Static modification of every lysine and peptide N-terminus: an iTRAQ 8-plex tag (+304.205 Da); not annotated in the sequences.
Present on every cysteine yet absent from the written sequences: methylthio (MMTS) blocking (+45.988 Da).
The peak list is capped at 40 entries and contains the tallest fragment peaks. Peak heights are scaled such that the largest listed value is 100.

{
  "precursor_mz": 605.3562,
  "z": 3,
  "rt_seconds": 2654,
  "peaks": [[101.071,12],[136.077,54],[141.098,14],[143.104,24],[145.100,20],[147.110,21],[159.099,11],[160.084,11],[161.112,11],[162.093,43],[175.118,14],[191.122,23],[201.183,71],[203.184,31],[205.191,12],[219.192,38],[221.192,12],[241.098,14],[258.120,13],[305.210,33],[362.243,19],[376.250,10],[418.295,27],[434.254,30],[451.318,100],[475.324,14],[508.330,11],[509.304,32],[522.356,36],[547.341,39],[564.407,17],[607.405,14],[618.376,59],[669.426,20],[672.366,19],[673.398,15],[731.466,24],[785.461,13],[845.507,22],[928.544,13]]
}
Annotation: y1 (451.318) | y2 (522.356) | y3 (669.426) | b1 (434.254) | b2 (547.341) | b3 (618.376) | b4 (731.466) | b5 (845.507) | b6-H2O (928.544) | imm. Q (101.071)
Candidates, best first:
1) ELALNTAQFAK: 0.99
Mods: only the fixed ones
Molecular formula: C68[13C]14H136N20[15N]2O23
Error: -5.0 ppm
Share of listed intensity explained: 35%
Bond coverage: 8 of 10
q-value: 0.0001
Source protein: Sorting nexin-1 (SNX1, Q13596)
Protein positions: 339-349
Measured neutral mass: 1813.047 Da

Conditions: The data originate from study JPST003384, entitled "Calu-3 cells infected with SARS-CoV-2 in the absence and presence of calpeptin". The sample was taken from Homo sapiens. Conditions of this sample: strain: Calu-3; material: cells. Digestion enzyme: trypsin. Spectra were acquired on TripleTOF 5600.